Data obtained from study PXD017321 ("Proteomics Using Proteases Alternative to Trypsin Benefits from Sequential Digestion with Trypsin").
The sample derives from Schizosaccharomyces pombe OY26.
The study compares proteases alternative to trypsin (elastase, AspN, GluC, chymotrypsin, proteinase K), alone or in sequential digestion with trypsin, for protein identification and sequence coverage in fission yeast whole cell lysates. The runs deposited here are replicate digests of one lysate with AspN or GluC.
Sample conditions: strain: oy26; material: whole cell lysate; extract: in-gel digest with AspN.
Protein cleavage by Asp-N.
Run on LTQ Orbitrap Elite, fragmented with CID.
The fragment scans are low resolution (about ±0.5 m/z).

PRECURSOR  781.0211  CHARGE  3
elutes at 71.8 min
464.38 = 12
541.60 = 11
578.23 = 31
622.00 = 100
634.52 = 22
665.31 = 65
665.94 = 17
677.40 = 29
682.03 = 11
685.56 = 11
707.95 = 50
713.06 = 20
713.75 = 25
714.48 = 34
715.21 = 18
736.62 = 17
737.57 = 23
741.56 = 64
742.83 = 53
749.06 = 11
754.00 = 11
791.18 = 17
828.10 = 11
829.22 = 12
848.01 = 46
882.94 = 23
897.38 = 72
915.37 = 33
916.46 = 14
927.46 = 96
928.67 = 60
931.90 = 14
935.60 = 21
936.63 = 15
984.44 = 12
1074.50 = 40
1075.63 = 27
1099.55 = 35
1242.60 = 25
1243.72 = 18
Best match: DPKEPTC(cam)SPSPAFYSVNGEMK
Estimated probability: 99%
Modified residues: carbamidomethylation on C7
Chemical formula: C101H153N25O35S2
Precursor error: +0.5 ppm
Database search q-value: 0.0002
Source protein: Multifunctional protein ura1 (ura1, Q09794)
Position in protein: 34-54
Species: Schizosaccharomyces pombe
Observed mass: 2340.041 Da
Fragment ions: 464.38 (y8++ or y4), 578.23 (y5), 622.00 (y11++), 634.52 (b12++), 665.31 (y12++), 677.40 (y6), 707.95 (b13++), 713.75 (y13++), 742.83 (y20+++), 897.38 (b8-H2O), 915.37 (b8), 916.46 (b8 iso1), 927.46 (y8), 984.44 (a9), 1074.50 (y9), 1075.63 (y9 iso1), 1099.55 (b10), 1242.60 (y11), 1243.72 (y11 iso1)